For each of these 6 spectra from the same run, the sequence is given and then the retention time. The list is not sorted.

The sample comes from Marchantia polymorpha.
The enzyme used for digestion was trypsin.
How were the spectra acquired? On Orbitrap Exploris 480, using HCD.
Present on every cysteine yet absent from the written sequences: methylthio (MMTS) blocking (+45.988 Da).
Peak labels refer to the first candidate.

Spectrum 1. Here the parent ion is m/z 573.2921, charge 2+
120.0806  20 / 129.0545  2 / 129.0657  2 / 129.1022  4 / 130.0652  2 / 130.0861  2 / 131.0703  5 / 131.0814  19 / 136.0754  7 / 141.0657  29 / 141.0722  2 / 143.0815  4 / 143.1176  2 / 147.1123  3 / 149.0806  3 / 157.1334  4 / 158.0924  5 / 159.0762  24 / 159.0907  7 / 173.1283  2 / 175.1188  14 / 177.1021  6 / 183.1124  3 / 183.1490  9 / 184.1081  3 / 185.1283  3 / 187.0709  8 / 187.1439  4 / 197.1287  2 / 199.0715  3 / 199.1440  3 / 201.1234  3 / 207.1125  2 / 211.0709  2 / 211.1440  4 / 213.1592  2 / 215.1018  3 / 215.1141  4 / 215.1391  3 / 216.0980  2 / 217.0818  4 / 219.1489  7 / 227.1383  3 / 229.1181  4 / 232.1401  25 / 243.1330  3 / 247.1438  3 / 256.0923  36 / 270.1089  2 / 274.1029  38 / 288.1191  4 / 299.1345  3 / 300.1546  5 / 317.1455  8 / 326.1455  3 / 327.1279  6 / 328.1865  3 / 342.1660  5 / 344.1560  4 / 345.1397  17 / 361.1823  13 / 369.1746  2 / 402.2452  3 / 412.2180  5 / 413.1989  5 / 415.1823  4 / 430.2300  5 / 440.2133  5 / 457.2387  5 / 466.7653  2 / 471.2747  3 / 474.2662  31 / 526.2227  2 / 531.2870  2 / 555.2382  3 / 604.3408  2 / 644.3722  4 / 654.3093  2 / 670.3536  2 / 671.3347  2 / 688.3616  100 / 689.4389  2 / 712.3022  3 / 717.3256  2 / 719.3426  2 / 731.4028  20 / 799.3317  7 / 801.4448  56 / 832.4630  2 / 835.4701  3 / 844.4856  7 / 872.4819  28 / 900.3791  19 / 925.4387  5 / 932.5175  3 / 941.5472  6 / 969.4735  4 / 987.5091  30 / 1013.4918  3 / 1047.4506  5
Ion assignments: 175.1188 = y(1) +R | 232.1401 = y(2) +G | 361.1823 = y(3) +E | 474.2662 = y(4) +L | 688.3616 = y(6) +DV | 801.4448 = y(7) +L | 872.4819 = y(8) +A | 987.5091 = y(9) +N(deam) | 159.0762 = b(2) +GT | 274.1029 = b(3) +N(deam) | 345.1397 = b(4) +A | 158.0924 = y(1)-NH3 | 215.1141 = y(2)-NH3 | 344.1560 = y(3)-NH3 | 457.2387 = y(4)-NH3 | 670.3536 = y(6)-H2O | 671.3347 = y(6)-NH3 | 141.0657 = b(2)-H2O | 256.0923 = b(3)-H2O | 327.1279 = b(4)-H2O | 440.2133 = b(5)-H2O | 555.2382 = b(6)-H2O | 654.3093 = b(7)-H2O | 131.0814 = a(2) | 317.1455 = a(4) | 157.1334 = int(AL-CO) | 185.1283 = int(AL) | 187.0709 = int(N(deam)A) | 199.0715 = int(TN(deam)-H2O) | 201.1234 = int(LD-CO) | 213.1592 = int(VL) | 215.1018 = int(DV) | 215.1391 = int(LE-CO) | 217.0818 = int(TN(deam)) | 229.1181 = int(LD) | 243.1330 = int(LE) | 270.1089 = int(TN(deam)A-H2O) | 288.1191 = int(TN(deam)A) | 300.1546 = int(N(deam)AL) | 328.1865 = int(LDV) | 415.1823 = int(N(deam)ALD)
Best match: GTN(deam)ALDVLEGR
Confidence: very strong
Close rivals: none found
Recorded at 83.6 min

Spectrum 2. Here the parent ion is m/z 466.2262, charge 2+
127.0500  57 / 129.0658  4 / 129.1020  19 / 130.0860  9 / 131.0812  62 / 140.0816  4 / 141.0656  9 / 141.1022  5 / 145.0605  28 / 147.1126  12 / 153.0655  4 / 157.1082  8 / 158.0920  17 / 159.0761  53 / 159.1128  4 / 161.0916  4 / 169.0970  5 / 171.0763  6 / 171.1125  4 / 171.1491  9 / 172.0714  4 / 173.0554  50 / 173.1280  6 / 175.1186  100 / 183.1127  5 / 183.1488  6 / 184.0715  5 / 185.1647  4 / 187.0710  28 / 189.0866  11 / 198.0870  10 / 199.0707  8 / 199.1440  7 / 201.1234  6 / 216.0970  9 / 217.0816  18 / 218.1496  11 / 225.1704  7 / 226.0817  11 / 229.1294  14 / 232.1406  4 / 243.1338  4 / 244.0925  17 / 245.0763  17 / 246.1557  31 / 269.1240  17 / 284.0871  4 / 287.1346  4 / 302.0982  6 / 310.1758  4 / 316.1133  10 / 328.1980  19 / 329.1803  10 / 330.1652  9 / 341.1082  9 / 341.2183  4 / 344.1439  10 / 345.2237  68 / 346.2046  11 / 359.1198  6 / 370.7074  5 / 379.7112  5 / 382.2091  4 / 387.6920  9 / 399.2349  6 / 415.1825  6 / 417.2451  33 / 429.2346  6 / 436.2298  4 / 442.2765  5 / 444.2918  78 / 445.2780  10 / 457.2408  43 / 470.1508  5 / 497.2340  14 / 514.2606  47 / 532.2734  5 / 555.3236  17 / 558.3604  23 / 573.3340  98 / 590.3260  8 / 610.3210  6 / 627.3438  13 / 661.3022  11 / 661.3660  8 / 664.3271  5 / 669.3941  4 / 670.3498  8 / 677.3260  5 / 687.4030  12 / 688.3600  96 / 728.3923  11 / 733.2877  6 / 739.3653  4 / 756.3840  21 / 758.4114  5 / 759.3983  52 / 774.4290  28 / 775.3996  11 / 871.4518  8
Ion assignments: 175.1186 = y(1) +R | 246.1557 = y(2) +A | 345.2237 = y(3) +V | 444.2918 = y(4) +V | 573.3340 = y(5) +E | 688.3600 = y(6) +D | 759.3983 = y(7) +A | 173.0554 = b(2) +GD | 244.0925 = b(3) +A | 359.1198 = b(4) +D | 157.1082 = y(1)-H2O | 158.0920 = y(1)-NH3 | 229.1294 = y(2)-NH3 | 328.1980 = y(3)-NH3 | 555.3236 = y(5)-H2O | 670.3498 = y(6)-H2O | 226.0817 = b(3)-H2O | 341.1082 = b(4)-H2O | 470.1508 = b(5)-H2O | 145.0605 = a(2) | 216.0970 = a(3) | 159.0761 = int(DA-CO) | 171.1125 = int(VA) | 171.1491 = int(VV-CO) | 187.0710 = int(DA) | 199.1440 = int(VV) | 217.0816 = int(DE-CO) | 245.0763 = int(DE) | 302.0982 = int(DAD) | 316.1133 = int(ADE) | 344.1439 = int(DEV) | 415.1825 = int(ADEV)
Best match: GDADEVVAR
Confidence: very strong
Close rivals: none found
Recorded at 29.9 min

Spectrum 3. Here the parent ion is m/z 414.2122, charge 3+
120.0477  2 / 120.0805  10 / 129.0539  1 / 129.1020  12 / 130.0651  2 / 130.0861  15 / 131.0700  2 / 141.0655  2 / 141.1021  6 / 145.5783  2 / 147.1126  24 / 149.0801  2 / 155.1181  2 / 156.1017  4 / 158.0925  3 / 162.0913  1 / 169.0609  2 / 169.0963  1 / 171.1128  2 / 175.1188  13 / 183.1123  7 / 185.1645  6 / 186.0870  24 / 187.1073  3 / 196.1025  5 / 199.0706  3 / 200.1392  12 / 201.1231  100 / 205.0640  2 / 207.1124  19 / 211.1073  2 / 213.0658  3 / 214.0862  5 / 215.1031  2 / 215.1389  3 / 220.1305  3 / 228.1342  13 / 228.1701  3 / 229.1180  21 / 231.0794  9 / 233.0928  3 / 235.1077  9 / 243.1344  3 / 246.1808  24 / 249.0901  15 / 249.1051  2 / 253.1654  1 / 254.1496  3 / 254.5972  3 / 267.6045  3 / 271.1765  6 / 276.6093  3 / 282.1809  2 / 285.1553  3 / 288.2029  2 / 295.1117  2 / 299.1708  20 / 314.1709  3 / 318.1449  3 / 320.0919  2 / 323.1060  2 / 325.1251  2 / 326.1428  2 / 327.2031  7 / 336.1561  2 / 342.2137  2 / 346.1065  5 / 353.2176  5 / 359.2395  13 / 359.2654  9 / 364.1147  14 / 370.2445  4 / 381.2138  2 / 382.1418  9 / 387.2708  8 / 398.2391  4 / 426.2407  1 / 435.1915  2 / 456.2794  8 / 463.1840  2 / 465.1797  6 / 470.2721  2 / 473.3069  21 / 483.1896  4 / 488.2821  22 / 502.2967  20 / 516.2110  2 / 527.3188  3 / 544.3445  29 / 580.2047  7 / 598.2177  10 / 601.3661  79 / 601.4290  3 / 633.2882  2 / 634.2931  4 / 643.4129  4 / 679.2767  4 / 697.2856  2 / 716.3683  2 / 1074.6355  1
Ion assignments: 147.1126 = y(1) +K | 246.1808 = y(2) +V | 359.2654 = y(3) +L | 473.3069 = y(4) +N | 544.3445 = y(5) +A | 643.4129 = y(6) +V | 235.1077 = b(2) +SF | 382.1418 = b(3) +M(ox) | 483.1896 = b(4) +T | 598.2177 = b(5) +D | 697.2856 = b(6) +V | 129.1020 = y(1)-H2O | 130.0861 = y(1)-NH3 | 228.1701 = y(2)-H2O | 456.2794 = y(4)-NH3 | 527.3188 = y(5)-NH3 | 318.1449 = b(3)-CH4SO | 465.1797 = b(4)-H2O | 580.2047 = b(5)-H2O | 633.2882 = b(6)-CH4SO | 679.2767 = b(6)-H2O | 207.1124 = a(2) | 285.1553 = int(VAN) | 299.1708 = int(ANL) | 327.2031 = int(NLV) | 346.1065 = int(M(ox)TD-H2O) | 364.1147 = int(M(ox)TD) | 398.2391 = int(VANL) | 463.1840 = int(M(ox)TDV) | 120.0805 = immonium F
Best match: SFM(ox)TDVANLVK
Confidence: very strong
Close rivals: none found
Recorded at 85.1 min

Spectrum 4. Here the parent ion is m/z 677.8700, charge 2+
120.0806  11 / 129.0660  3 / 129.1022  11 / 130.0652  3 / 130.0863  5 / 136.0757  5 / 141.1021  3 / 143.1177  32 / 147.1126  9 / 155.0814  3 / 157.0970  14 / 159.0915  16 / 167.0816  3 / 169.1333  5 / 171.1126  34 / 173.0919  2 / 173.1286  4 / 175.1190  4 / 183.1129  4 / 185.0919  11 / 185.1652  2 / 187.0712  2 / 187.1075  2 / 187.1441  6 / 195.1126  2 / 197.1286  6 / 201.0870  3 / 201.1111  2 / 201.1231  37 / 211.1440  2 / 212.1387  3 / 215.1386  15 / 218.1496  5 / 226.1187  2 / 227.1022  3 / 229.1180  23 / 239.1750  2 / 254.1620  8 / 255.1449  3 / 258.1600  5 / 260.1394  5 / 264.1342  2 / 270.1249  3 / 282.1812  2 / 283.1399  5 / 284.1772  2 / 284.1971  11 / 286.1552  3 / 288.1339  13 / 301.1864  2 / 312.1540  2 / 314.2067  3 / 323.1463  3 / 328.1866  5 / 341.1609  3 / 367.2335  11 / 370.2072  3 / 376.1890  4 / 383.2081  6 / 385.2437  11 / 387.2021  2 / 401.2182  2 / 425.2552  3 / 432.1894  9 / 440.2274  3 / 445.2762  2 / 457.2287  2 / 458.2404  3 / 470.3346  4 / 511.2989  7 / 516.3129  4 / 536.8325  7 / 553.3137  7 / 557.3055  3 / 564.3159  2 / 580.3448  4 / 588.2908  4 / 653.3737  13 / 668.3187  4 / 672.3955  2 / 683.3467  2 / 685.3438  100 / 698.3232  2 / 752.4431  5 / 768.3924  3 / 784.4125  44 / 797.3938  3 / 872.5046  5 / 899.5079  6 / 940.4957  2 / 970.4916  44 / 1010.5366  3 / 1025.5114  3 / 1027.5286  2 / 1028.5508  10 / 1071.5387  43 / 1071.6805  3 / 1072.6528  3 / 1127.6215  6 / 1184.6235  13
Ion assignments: 432.1894 = y(4) | 588.2908 = y(5) +R | 685.3438 = y(6) +P | 784.4125 = y(7) +V | 970.4916 = y(8) +W | 1071.5387 = y(9) +T | 1184.6235 = y(10) +I | 171.1126 = b(2) +AV | 284.1971 = b(3) +I | 385.2437 = b(4) +T | 668.3187 = y(6)-NH3 | 367.2335 = b(4)-H2O | 553.3137 = b(5)-H2O | 143.1177 = a(2) | 155.0814 = int(PG) | 169.1333 = int(VP-CO) | 187.1441 = int(IT-CO) | 197.1286 = int(VP) | 215.1386 = int(IT) | 254.1620 = int(PR) | 258.1600 = int(WV-CO) | 260.1394 = int(TW-CO) | 270.1249 = int(TW-H2O) | 283.1399 = int(PGQ) | 286.1552 = int(WV) | 288.1339 = int(TW) | 314.2067 = int(VIT) | 383.2081 = int(WVP) | 387.2021 = int(TWV) | 401.2182 = int(ITW) | 159.0915 = immonium W
Best match: AVITWVPRPGQM
Confidence: very strong
Close rivals: none found
Recorded at 89.4 min

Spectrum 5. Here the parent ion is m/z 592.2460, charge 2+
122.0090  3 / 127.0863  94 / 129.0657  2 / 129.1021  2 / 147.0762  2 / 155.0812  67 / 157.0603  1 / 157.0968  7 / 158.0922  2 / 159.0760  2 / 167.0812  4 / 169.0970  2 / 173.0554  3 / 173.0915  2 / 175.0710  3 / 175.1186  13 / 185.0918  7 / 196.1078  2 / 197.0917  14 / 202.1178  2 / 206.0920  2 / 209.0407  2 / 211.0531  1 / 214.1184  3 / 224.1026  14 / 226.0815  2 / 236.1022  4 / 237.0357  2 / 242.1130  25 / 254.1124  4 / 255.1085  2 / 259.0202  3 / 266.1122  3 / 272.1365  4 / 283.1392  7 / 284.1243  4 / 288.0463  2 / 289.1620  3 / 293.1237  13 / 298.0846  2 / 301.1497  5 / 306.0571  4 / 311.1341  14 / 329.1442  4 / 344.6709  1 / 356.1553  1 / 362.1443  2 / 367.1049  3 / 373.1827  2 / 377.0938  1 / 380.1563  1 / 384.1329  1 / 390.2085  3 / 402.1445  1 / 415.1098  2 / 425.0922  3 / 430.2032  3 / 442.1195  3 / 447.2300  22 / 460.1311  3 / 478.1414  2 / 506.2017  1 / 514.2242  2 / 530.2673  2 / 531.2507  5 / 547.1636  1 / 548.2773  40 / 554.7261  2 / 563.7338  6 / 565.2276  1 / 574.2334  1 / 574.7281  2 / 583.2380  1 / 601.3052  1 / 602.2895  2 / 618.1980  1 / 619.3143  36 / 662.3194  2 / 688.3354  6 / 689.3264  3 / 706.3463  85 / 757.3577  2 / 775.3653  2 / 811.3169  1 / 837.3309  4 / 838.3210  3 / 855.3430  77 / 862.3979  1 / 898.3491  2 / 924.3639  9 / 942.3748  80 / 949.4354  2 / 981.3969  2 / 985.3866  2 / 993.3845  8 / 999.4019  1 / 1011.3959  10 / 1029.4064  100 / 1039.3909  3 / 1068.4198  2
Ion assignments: 175.1186 = y(1) +R | 289.1620 = y(2) +N | 390.2085 = y(3) +T | 447.2300 = y(4) +G | 548.2773 = y(5) +T | 619.3143 = y(6) +A | 706.3463 = y(7) +S | 855.3430 = y(8) +C | 942.3748 = y(9) +S | 1029.4064 = y(10) +S | 563.7338 = y(11)(2+) +P | 155.0812 = b(2) +GP | 242.1130 = b(3) +S | 329.1442 = b(4) +S | 478.1414 = b(5) +C | 158.0922 = y(1)-NH3 | 272.1365 = y(2)-NH3 | 373.1827 = y(3)-NH3 | 430.2032 = y(4)-NH3 | 530.2673 = y(5)-H2O | 531.2507 = y(5)-NH3 | 601.3052 = y(6)-H2O | 602.2895 = y(6)-NH3 | 688.3354 = y(7)-H2O | 689.3264 = y(7)-NH3 | 344.6709 = y(7)-H2O(2+) | 837.3309 = y(8)-H2O | 838.3210 = y(8)-NH3 | 924.3639 = y(9)-H2O | 1011.3959 = y(10)-H2O | 506.2017 = y(10)-H2O(2+) | 554.7261 = y(11)-H2O(2+) | 224.1026 = b(3)-H2O | 311.1341 = b(4)-H2O | 460.1311 = b(5)-H2O | 547.1636 = b(6)-H2O | 618.1980 = b(7)-H2O | 127.0863 = a(2) | 214.1184 = a(3) | 301.1497 = a(4) | 583.2380 = precursor-H2O(2+) | 147.0762 = int(SS-CO) | 157.0603 = int(SS-H2O) | 157.0968 = int(PS-CO) | 159.0760 = int(SA) | 167.0812 = int(PS-H2O) | 173.0915 = int(AT) | 175.0710 = int(SS) | 185.0918 = int(PS) | 209.0407 = int(SC-CO) | 237.0357 = int(SC)
Best match: GPSSCSATGTNR
Confidence: very strong
Close rivals: none found
Recorded at 26.9 min

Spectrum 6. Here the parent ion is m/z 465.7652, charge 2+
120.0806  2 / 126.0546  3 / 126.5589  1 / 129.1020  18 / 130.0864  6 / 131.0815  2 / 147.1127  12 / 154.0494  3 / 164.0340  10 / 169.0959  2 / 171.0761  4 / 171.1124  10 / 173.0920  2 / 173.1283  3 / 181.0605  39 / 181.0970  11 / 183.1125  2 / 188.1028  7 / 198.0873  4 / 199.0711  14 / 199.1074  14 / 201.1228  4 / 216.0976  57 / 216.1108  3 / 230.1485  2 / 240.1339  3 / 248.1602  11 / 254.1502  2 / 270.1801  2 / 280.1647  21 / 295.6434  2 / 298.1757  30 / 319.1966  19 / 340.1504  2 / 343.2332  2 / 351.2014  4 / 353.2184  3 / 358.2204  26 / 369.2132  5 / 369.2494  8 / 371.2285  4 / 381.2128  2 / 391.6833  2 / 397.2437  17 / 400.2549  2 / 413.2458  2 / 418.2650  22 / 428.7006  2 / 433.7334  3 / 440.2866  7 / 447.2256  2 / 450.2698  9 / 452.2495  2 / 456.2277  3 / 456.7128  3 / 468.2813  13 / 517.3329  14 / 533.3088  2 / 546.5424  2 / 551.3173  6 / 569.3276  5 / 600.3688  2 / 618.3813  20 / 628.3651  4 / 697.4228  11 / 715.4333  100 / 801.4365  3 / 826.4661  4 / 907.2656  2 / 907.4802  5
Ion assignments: 147.1127 = y(1) +K | 248.1602 = y(2) +T | 319.1966 = y(3) +A | 418.2650 = y(4) +V | 517.3329 = y(5) +V | 618.3813 = y(6) +T | 715.4333 = y(7) +P | 358.2204 = y(7)(2+) | 216.0976 = b(2) +SQ | 129.1020 = y(1)-H2O | 130.0864 = y(1)-NH3 | 230.1485 = y(2)-H2O | 400.2549 = y(4)-H2O | 201.1228 = y(4)-NH3(2+) | 600.3688 = y(6)-H2O | 697.4228 = y(7)-H2O | 826.4661 = y(8)-NH3 | 413.2458 = y(8)-H2O(2+) | 198.0873 = b(2)-H2O | 199.0711 = b(2)-NH3 | 188.1028 = a(2) | 171.1124 = int(VA) | 173.0920 = int(AT) | 181.0970 = int(PT-H2O) | 199.1074 = int(PT) | 270.1801 = int(VVA) | 280.1647 = int(PTV-H2O) | 298.1757 = int(PTV) | 371.2285 = int(TVVA) | 397.2437 = int(PTVV) | 468.2813 = int(PTVVA) | 569.3276 = int(PTVVAT)
Best match: SQPTVVATK
Confidence: very strong
Close rivals: none found
Recorded at 23.4 min